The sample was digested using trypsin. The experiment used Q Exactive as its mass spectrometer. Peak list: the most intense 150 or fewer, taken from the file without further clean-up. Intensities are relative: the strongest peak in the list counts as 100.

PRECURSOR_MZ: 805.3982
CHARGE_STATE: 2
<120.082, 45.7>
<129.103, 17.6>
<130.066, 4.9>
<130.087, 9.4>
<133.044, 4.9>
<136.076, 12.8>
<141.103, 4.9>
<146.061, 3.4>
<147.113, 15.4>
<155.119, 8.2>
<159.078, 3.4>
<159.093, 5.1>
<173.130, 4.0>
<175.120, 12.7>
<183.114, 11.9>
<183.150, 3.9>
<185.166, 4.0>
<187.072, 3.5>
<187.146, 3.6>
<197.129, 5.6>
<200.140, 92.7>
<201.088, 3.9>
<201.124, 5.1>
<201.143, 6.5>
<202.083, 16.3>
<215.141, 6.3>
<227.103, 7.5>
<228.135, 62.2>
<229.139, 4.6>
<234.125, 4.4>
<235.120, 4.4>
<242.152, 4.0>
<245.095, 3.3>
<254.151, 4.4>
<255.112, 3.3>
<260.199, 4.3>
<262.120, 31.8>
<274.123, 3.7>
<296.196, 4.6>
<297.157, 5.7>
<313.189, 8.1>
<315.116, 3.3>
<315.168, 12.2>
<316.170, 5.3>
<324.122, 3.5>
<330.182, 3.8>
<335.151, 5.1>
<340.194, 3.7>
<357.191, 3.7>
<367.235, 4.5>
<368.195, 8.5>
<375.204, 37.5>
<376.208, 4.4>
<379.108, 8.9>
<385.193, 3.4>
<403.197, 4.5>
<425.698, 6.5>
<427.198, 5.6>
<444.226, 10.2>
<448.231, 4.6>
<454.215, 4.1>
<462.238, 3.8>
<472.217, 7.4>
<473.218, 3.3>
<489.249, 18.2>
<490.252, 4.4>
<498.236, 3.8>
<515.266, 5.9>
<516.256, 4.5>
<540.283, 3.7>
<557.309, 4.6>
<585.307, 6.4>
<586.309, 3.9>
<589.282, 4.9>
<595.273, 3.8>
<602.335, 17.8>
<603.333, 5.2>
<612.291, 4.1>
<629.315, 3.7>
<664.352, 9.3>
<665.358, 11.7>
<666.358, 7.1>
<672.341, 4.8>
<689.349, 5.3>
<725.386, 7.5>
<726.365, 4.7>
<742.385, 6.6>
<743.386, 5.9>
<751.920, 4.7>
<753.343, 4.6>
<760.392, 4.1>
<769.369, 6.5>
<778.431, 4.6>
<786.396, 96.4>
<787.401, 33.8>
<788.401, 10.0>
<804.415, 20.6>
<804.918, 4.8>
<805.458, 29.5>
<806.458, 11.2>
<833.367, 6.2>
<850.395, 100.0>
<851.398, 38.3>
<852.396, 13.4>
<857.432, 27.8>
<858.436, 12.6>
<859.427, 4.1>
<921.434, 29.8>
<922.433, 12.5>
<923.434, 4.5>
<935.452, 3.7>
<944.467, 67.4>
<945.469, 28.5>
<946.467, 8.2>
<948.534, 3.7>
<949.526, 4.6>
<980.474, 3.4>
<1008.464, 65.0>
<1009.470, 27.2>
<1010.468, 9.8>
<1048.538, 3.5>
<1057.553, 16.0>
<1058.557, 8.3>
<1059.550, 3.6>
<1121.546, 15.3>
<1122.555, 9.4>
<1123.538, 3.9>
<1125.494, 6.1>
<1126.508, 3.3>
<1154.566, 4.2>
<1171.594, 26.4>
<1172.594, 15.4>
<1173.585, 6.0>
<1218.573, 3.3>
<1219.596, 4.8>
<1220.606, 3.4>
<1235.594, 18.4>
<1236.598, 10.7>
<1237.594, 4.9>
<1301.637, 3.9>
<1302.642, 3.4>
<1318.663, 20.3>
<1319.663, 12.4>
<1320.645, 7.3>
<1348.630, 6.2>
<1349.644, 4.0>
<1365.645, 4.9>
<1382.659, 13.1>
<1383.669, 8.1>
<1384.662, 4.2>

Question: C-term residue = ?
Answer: Arginine, written R.

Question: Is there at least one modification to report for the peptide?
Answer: Yes, record oxidation on M11 and carbamidomethylation on C13.

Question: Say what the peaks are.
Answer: 120.082 immonium F, 133.044 immonium C(cam), 159.078 internal SA, 173.130 internal LS-28, 175.120 y_1, 183.114 internal LS-18, 200.140 a_2, 201.124 internal LS, 201.143 a_2 iso1, 228.135 b_2, 229.139 b_2 iso1, 234.125 internal FN-28, 262.120 internal FN, 274.123 internal IC[+57.0215], 297.157 internal NLS-18, 315.168 internal NLS, 316.170 internal NLS iso1, 335.151 y_2, 357.191 b_3-18, 375.204 b_3, 376.208 b_3 iso1, 425.698 y_7^2, 448.231 y_3, 462.238 internal FNLS, 472.217 b_4-17, 473.218 b_4-17 iso1, 489.249 b_4, 490.252 b_4 iso1, 585.307 b_5-17, 586.309 b_5-17 iso1, 595.273 y_4, 602.335 b_5, 603.333 b_5 iso1, 672.341 b_6-17, 742.385 b_7-18, 743.386 b_7-18 iso1, 753.343 y_6, 760.392 b_7, 786.396 y_7-64, 787.401 y_7-64 iso1, 788.401 y_7-64 iso2, 833.367 y_7-17, 850.395 y_7, 851.398 y_7 iso1, 852.396 y_7 iso2, 857.432 y_8-64, 858.436 y_8-64 iso1, 921.434 y_8, 922.433 y_8 iso1, 923.434 y_8 iso2, 944.467 y_9-64, 945.469 y_9-64 iso1, 946.467 y_9-64 iso2, 1008.464 y_9, 1009.470 y_9 iso1, 1010.468 y_9 iso2, 1057.553 y_10-64, 1058.557 y_10-64 iso1, 1121.546 y_10, 1122.555 y_10 iso1, 1171.594 y_11-64, 1172.594 y_11-64 iso1, 1218.573 y_11-17, 1235.594 y_11, 1236.598 y_11 iso1, 1237.594 y_11 iso2, 1318.663 y_12-64, 1319.663 y_12-64 iso1, 1365.645 y_12-17, 1382.659 y_12, 1383.669 y_12 iso1, 1384.662 y_12 iso2

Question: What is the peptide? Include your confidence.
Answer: NIFNLSAPGTM[+15.9949]IC[+57.0215]R, probability 0.99